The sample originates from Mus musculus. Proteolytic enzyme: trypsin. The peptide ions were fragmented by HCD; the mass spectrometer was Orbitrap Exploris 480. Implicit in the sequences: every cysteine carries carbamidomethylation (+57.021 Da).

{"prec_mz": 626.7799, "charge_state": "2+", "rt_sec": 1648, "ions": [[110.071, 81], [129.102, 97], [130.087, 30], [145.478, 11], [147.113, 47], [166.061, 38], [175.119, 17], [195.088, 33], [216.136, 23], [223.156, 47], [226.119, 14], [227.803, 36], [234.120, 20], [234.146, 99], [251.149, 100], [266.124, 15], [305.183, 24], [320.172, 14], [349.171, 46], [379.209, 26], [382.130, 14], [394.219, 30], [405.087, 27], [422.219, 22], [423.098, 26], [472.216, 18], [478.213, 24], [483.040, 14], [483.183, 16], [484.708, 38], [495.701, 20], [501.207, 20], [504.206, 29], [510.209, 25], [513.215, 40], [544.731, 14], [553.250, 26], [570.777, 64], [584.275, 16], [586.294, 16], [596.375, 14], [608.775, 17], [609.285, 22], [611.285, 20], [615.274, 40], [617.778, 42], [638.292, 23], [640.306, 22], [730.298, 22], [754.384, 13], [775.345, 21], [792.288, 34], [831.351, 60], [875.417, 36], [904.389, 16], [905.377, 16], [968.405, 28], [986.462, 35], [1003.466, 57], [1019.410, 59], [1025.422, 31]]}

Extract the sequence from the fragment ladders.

At charge 2+, a precursor m/z of 626.7799 gives a neutral mass of 1251.545 Da.

Starting from water plus a proton (19.018), the y series reads from the C-terminus:
y1 147.113: +128.095 = K
y2 234.146: +87.033 = S
y3 349.171: +115.025 = D
y4 478.213: +129.042 = E
y5 615.274: +137.061 = H
y6 730.298: +115.024 = D
y7 831.351: +101.053 = T
y8 968.405: +137.054 = H
y9 1025.422: +57.017 = G
The whole peptide (MH+) lies 227.13 above the last y ion, matching a gap that may be A + R, or L/I + N, or Q + V (this step gives no order)

b ladder as read from the N-terminus, with a proton (1.007) as the base:
b? 422.219: +421.212 = a gap, not read here
b? 638.292: +216.073 = a gap that may be D + T, or E + S (this step gives no order)
b? 775.345: +137.053 = H
b? 904.389: +129.044 = E
b? 1019.410: +115.021 = D
From the last b ion up to MH+ less water: 215.13 = a gap that may be K + S (this step gives no order)

Sequence with mass gaps: (227.13 Da)GHTDHEDSK.

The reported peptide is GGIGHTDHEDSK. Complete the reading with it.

Gap 227.13 -> GGI (227.127)
Calculated mass 1251.548 Da; observed 1251.545 Da.

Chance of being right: 0.99
Fragment assignments: 234.146 = y2+, 129.102 = y1-H2O+, 110.071 = H immonium, 831.351 = y7+, 1019.410 = b10+, 147.113 = y1+, 349.171 = y3+, 617.778 = precursor-H2O++, 615.274 = y5+, 513.215 = y9++, 484.708 = y8++, 195.088 = int GH, 1025.422 = y9+, 394.219 = a5+, 130.087 = y1-NH3+, 504.206 = y9-H2O++, 968.405 = y8+, 510.209 = b10++, 478.213 = y4+, 216.136 = y2-H2O+, 638.292 = b7+, 422.219 = b5+, 730.298 = y6+, 775.345 = b8+, 501.207 = b10-H2O++, 904.389 = b9+, 483.183 = int TDHE, 544.731 = b11-H2O++